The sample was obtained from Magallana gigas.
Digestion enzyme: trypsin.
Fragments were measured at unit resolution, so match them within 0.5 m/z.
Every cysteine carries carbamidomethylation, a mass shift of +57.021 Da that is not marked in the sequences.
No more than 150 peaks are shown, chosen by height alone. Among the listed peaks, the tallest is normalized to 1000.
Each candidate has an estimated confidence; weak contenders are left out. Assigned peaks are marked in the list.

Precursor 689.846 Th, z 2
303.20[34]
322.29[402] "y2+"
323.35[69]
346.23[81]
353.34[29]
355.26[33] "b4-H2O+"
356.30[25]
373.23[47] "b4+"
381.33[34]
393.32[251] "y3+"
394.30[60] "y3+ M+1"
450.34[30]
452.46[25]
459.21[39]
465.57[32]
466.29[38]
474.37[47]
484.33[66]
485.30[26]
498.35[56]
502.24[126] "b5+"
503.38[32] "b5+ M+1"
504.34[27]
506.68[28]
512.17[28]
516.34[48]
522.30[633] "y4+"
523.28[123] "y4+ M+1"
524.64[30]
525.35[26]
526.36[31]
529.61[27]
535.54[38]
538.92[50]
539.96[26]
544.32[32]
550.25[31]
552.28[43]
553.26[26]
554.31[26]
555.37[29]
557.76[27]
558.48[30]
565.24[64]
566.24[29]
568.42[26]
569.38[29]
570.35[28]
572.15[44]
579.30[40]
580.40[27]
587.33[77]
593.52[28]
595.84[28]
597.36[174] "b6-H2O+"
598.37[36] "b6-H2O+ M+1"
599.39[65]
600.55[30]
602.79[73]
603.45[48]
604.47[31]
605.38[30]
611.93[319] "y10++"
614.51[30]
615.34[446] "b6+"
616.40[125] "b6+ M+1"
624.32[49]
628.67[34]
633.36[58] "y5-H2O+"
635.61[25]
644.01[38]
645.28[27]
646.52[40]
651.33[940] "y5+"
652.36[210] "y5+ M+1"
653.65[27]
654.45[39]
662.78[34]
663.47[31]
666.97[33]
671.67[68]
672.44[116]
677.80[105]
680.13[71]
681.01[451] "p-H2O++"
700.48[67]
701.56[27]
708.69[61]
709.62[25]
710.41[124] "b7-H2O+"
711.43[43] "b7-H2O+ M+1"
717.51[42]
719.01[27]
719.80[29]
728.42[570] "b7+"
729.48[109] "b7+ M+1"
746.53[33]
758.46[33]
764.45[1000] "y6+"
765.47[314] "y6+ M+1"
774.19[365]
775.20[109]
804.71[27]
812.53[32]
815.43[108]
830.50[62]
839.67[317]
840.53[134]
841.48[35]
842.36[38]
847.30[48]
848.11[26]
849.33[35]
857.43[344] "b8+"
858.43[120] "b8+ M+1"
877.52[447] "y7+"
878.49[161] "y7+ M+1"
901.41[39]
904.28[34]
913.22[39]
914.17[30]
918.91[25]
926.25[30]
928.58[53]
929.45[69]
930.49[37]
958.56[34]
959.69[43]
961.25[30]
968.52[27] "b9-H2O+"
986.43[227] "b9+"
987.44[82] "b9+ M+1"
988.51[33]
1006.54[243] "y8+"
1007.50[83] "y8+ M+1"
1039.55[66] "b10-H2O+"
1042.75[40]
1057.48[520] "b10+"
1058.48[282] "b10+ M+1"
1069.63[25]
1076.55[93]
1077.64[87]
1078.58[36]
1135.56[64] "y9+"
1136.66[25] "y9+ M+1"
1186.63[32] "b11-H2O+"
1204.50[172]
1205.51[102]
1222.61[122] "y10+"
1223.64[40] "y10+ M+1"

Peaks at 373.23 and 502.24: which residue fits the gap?
The gap amounts to 129.01; the matching residue is glutamate (E) at residue mass 129.04.

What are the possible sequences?
- GVSEEILEEAFR: high